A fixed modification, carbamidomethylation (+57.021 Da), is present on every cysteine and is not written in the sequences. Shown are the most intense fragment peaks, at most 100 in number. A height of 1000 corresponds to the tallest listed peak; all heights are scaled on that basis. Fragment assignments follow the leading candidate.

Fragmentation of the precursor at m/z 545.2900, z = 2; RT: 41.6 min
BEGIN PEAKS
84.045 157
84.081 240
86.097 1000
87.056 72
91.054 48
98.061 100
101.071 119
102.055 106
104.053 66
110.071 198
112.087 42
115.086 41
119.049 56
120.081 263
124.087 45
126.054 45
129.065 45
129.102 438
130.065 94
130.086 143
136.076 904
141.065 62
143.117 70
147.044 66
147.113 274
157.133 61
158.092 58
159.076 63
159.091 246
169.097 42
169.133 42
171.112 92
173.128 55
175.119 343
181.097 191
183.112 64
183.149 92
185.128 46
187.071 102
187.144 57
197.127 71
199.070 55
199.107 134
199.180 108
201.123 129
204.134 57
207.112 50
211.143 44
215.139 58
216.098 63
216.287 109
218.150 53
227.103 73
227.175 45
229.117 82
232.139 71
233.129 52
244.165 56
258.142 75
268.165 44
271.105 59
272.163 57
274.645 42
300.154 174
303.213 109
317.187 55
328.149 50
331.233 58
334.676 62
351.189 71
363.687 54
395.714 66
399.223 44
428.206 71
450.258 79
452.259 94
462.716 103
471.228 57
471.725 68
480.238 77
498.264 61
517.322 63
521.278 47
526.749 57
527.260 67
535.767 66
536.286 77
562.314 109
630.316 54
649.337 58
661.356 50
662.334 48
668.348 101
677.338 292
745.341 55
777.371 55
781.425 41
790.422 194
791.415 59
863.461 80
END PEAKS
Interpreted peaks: [(147.113, "y1 +K"), (303.213, "y2 +R"), (562.314, "y4 +QM"), (677.338, "y5 +D"), (790.422, "y6 +L"), (395.714, "y6^2"), (452.259, "y7^2 +I"), (187.071, "b2 +AD"), (300.154, "b3 +I"), (129.102, "y1-H2O"), (130.086, "y1-NH3"), (159.076, "a2"), (272.163, "a3"), (536.286, "p-H2O^2"), (84.045, "immonium Q-NH3"), (84.081, "immonium K-NH3"), (86.097, "immonium L/I"), (101.071, "immonium Q"), (104.053, "immonium M"), (112.087, "immonium R-NH3")]
Match: ADILDQMRK, 99%
Modifications: none
Protein match: Aspartoacylase (Aspa, Q8R3P0)
Residues: 188-196
Protein's organism: Mus musculus
Precursor neutral mass: 1088.565 Da
Order not fixed by the main ion series: A1-D2, Q6-M7

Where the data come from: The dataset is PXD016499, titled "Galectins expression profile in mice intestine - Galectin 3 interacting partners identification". The sample originates from Mus musculus. The sample: strain: C57BL/6; material: jejunum enterocytes. The digestion used trypsin. Fragmentation = HCD.